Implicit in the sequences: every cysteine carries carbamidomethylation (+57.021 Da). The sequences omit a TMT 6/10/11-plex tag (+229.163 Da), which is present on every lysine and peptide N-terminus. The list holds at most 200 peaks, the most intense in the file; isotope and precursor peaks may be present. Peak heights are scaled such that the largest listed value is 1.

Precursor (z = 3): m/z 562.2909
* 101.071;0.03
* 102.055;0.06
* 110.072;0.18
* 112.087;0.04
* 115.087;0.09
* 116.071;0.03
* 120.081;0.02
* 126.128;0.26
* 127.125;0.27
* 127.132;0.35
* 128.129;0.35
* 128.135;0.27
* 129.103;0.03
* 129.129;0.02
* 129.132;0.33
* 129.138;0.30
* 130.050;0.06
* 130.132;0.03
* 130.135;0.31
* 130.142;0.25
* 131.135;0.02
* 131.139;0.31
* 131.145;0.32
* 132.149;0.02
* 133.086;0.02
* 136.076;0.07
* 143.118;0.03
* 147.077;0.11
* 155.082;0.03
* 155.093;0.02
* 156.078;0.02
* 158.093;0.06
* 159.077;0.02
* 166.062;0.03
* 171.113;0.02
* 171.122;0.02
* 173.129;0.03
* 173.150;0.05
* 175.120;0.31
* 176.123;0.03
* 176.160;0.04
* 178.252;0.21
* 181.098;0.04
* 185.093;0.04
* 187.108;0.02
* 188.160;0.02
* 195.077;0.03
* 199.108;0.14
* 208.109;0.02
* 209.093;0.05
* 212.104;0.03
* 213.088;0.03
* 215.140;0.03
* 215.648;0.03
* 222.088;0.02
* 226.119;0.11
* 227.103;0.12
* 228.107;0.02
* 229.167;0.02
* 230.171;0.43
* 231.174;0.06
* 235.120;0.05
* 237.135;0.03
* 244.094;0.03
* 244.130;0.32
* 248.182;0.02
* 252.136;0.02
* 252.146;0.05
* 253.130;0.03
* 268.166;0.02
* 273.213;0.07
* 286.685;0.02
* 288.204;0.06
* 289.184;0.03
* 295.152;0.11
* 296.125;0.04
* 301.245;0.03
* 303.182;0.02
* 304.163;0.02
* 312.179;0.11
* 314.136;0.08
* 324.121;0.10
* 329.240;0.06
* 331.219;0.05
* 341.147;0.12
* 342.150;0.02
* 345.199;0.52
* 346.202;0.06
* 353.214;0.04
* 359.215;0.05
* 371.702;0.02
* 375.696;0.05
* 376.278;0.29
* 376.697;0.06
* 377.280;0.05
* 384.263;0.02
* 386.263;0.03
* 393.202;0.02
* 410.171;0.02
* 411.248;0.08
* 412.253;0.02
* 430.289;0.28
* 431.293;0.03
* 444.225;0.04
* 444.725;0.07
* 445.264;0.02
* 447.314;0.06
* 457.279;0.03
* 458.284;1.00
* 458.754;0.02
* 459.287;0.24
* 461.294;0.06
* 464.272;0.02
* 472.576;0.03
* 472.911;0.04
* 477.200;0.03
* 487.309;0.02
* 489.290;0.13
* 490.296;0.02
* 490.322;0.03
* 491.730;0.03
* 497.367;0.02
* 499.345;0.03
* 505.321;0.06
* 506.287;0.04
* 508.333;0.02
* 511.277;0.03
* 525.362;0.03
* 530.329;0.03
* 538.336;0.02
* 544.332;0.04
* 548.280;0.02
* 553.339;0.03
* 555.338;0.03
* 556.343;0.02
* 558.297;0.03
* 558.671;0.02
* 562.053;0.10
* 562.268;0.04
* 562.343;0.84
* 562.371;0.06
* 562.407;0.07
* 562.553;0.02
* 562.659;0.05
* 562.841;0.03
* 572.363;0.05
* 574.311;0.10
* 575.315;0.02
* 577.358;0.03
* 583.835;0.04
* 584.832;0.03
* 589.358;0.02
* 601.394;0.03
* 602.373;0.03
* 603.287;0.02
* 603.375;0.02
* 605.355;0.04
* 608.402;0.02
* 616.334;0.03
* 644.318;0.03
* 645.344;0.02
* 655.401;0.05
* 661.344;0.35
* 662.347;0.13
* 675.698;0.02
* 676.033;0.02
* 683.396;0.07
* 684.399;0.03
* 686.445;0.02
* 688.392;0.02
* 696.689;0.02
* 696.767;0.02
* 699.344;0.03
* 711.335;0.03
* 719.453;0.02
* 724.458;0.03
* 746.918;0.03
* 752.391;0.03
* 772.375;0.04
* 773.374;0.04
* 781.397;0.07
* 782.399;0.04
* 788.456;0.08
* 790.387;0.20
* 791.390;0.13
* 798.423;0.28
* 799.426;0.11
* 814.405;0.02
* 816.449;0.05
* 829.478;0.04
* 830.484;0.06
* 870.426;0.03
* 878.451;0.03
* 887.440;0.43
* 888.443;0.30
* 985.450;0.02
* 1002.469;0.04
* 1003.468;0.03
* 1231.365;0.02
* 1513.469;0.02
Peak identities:
mz,ion
175.12,y1 +R
312.18,y2 +H
411.25,y3 +V
574.31,y4 +Y
661.34,y5 +S
790.39,y6 +E
887.44,y7 +P
444.23,y7²⁺
1002.47,y8 +D
345.20,b1 +D
458.28,b2 +I
555.34,b3 +P
683.40,b4 +Q
798.42,b5 +D
158.09,y1-NH3
295.15,y2-NH3
644.32,y5-NH3
772.38,y6-H2O
985.45,y8-NH3
781.40,b5-NH3
878.45,b6-NH3
430.29,a2
655.40,a4
185.09,internal DP-CO
199.11,internal PE-CO
209.09,internal PE-H2O
213.09,internal DP
226.12,internal PQ
227.10,internal PE
237.14,internal VH
244.09,internal QD
296.13,internal PES-H2O
314.14,internal PES
341.15,internal PQD
477.20,internal PESY
101.07,Imm-Q
102.06,Imm-E
110.07,Imm-H
112.09,Imm-R-NH3
136.08,Imm-Y
230.17,whole tag
126.13,tag reporter
127.13,tag reporter
127.13,tag reporter
128.13,tag reporter
128.14,tag reporter
129.13,tag reporter
129.13,tag reporter
129.14,tag reporter
130.13,tag reporter
130.14,tag reporter
130.14,tag reporter
131.14,tag reporter
131.14,tag reporter
131.15,tag reporter
132.15,tag reporter 13C
176.12,y1 13C
228.11,internal PE 13C
231.17,whole tag 13C
342.15,internal PQD 13C
346.20,b1 13C
412.25,y3 13C
431.29,a2 13C
459.29,b2 13C
575.32,y4 13C
662.35,y5 13C
684.40,b4 13C
782.40,b5-NH3 13C
791.39,y6 13C
799.43,b5 13C
888.44,y7 13C
1003.47,y8 13C
Possible identities:
1. DIPQDPESYVHR - firm, 99%
Chemical formula: C71[13C]4H114N19[15N]O24
Calculated monoisotopic mass: 1683.8419 Da
Error: +5.3 ppm
Explained intensity: 64%
Bond coverage: 11 of 11
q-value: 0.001
Source protein: ATP-dependent RNA helicase CshA (Dhaf_3118, B8G080)
Position in protein: 322-333
Species: Desulfitobacterium hafniense
Peptide ends: one end was not made by the enzyme
Order not shown by the fragments: none

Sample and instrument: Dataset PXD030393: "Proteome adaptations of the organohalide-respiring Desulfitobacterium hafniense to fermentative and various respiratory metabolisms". The sample was taken from Desulfitobacterium hafniense DCB-2. Experimental condition: strain: DCB-2; material: cells; extract: OFF-Gel peptide fraction; fraction: 02. Enzyme used for proteolysis: trypsin. These are HCD spectra acquired on Orbitrap Fusion Lumos.